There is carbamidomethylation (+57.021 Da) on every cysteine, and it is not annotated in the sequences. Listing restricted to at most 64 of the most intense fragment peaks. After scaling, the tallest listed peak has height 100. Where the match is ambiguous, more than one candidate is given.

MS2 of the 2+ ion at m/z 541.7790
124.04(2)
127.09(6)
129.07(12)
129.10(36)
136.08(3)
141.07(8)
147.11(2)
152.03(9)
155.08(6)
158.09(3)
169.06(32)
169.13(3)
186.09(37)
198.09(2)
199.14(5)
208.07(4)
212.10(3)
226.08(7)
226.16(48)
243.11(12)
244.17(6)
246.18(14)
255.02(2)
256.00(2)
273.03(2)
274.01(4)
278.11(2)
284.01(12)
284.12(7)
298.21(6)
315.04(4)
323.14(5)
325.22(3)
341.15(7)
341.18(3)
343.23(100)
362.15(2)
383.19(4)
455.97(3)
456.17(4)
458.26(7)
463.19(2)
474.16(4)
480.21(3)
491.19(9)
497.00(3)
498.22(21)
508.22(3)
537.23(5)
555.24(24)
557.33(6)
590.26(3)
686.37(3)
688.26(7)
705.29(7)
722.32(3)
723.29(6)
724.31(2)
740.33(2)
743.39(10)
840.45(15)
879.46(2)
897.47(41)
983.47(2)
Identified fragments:
246.18 → y(2) +KV
343.23 → y(3) +P
458.26 → y(4) +D
557.33 → y(5) +V
686.37 → y(6) +E
743.39 → y(7) +G
840.45 → y(8) +P
897.47 → y(9) +G
186.09 → b(2) +GQ
243.11 → b(3) +G
740.33 → b(8)
325.22 → y(3)-H2O
879.46 → y(9)-H2O
169.06 → b(2)-NH3
226.08 → b(3)-NH3
323.14 → b(4)-NH3
508.22 → b(6)-H2O
722.32 → b(8)-H2O
723.29 → b(8)-NH3
158.09 → a(2)
127.09 → GP-CO internal
155.08 → GP internal
212.10 → GPG internal
226.16 → PK internal
284.12 → PGE internal
341.15 → GPGE internal
341.18 → DPK internal
383.19 → PGEV internal
498.22 → PGEVD internal
Top hit: GQGPGEVDPKV
Confidence: 99%
Next best: none
Share of listed intensity explained: 67%
Measured neutral mass: 1081.543 Da
Stretches of unproven order: G1-Q2, K10-V11

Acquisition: The sample under study is from Homo sapiens. Sample details: strain: HEK293T; material: cells; method: Q Exactive, data-dependent MS/MS. The experiment used HCD for fragmentation.